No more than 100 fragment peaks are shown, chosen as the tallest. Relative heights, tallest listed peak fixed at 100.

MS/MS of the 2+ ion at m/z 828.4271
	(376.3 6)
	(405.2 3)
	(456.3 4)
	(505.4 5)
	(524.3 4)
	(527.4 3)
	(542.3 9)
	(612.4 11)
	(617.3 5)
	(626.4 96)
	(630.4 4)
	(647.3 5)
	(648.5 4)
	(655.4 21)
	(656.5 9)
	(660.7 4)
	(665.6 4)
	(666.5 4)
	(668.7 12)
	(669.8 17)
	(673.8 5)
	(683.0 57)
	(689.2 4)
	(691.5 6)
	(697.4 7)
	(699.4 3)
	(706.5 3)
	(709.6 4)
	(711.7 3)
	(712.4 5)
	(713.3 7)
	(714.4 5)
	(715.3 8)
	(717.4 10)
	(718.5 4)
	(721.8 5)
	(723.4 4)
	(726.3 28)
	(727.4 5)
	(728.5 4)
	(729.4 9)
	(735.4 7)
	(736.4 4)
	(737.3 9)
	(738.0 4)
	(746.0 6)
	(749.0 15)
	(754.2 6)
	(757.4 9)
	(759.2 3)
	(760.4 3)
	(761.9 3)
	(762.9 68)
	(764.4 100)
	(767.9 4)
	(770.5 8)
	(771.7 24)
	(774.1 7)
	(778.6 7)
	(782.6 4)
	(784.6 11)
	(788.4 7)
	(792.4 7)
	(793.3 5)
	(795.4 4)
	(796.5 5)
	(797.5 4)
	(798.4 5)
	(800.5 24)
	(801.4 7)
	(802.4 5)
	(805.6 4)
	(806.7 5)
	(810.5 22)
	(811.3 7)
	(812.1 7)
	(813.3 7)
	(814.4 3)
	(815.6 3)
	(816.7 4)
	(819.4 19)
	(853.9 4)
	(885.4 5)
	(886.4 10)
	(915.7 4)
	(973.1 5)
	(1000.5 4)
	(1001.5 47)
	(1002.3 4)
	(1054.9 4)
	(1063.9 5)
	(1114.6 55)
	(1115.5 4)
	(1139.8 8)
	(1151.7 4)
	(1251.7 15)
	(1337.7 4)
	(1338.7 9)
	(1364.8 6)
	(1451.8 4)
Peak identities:
- 405.2: y(3)
- 542.3: y(4)
- 655.4: y(5)
- 770.5: y(6)
- 885.4: y(7)
- 1000.5: y(8)
- 456.3: b(2)
- 527.4: b(3)
- 656.5: b(4)
- 771.7: b(5)
- 886.4: b(6)
- 1001.5: b(7)
- 1114.6: b(8)
- 1251.7: b(9)
- 626.4: b(9)(2+)
- 1364.8: b(10)
- 683.0: b(10)(2+)
- 762.9: b(11)(2+)
- 524.3: y(4)-H2O
- 819.4: parent-H2O(2+)
- 1115.5: b(8) isotope
Suggested sequence: [TMT6plex]-LLAEDDDLHLC[Carbamidomethyl]L (prob. 99%)
Chemical formula: C69[13C]4H119N16[15N]O24S | Theoretical neutral mass: 1654.8439 Da | Matched intensity: 44% | Bonds covered: 10 of 11 | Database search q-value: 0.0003 | Source protein: 3-keto-steroid reductase/17-beta-hydroxysteroid dehydrogenase 7 (Hsd17b7, Q62904) | Taxon: Rattus norvegicus | Measured neutral mass: 1654.840 Da | Order not shown by the fragments: L1-L2

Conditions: Species: Rattus norvegicus. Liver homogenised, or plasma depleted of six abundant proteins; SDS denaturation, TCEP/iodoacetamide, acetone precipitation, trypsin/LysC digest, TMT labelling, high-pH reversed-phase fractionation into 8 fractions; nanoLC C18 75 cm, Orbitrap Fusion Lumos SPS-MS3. The sample: strain: Han Wistar (RjHan:WI); time: 12 weeks on diet; diet: CDAA and CSAA animals mixed in one TMT plex. Protease: trypsin. Data were collected with CID fragmentation on Orbitrap Fusion Lumos. Fragment masses are of low resolution, good to about 0.5 m/z.